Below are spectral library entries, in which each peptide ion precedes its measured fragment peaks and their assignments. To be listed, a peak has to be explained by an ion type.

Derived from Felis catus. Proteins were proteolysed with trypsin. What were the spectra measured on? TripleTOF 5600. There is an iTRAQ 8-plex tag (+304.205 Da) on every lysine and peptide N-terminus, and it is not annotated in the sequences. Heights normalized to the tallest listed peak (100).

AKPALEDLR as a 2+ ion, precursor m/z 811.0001
175.1205 19 [y1]
288.2026 100 [y2]
376.2524 16 [b1]
796.4243 6 [y7-17]
808.5444 20 [b2]
813.4485 24 [y7]
1316.7562 16 [b7-17]
1333.7928 27 [b7]
Confidence: 99%

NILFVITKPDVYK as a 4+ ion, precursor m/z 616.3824
136.0748 7 [imm(Y)]
213.0865 13 [PD internal]
247.1440 6 [FV internal]
305.2109 20 [whole tag]
312.1555 8 [PDV internal]
419.2533 100 [b1]
451.3168 27 [y1]
504.3440 27 [a2]
532.3372 95 [b2]
614.3783 16 [y2]
645.4217 65 [b3]
713.4429 11 [y3]
792.4847 48 [b4]
891.5573 15 [b5]
925.5228 38 [y5]
1458.8756 6 [y7]
Confidence: 99%